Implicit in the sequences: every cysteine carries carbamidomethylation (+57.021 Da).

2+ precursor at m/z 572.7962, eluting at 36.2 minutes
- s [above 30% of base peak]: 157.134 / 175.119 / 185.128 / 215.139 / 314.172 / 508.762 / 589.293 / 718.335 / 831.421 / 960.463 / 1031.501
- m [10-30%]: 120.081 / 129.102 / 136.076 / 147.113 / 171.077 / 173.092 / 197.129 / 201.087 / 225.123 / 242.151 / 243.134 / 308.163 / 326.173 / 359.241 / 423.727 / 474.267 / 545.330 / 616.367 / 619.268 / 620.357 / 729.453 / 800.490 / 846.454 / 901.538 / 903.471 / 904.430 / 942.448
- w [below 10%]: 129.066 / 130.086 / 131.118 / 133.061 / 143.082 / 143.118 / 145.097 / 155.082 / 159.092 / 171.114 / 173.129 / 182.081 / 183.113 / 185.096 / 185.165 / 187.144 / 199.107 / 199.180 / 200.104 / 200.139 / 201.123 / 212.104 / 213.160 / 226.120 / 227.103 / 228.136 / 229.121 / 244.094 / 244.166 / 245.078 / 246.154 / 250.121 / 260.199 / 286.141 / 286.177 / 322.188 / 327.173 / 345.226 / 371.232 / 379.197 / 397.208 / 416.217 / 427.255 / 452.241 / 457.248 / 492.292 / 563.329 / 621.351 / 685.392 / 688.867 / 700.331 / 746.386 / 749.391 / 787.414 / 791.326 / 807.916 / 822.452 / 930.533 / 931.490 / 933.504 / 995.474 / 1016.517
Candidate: IAELEDDLAR (0.99)
Calculated monoisotopic mass: 1143.5772 Da | Precursor mass error: +0.6 ppm | Explained intensity: 57% | Residues whose order the peaks leave open: none
Annotation: {"185.128": "b2", "960.463": "y8", "157.134": "a2", "831.421": "y7", "718.335": "y6", "1031.501": "y9", "215.139": "int(EL-CO)", "314.172": "b3", "589.293": "y5", "175.119": "y1", "474.267": "y4", "359.241": "y3", "243.134": "int(EL)", "201.087": "int(AE)", "173.092": "int(AE-CO)", "942.448": "y8-H2O", "225.123": "int(EL-H2O)", "286.177": "a3", "246.154": "y2", "700.331": "y6-H2O", "416.217": "y7^2", "427.255": "b4", "245.078": "int(ED)"}

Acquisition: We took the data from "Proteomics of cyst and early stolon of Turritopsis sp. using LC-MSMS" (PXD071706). The sample: organism: Turritopsis sp; material: early stolon; treatment: mechanical injury. Enzyme used for proteolysis: trypsin. Peptides were fragmented with HCD and the spectra were recorded on LTQ Orbitrap.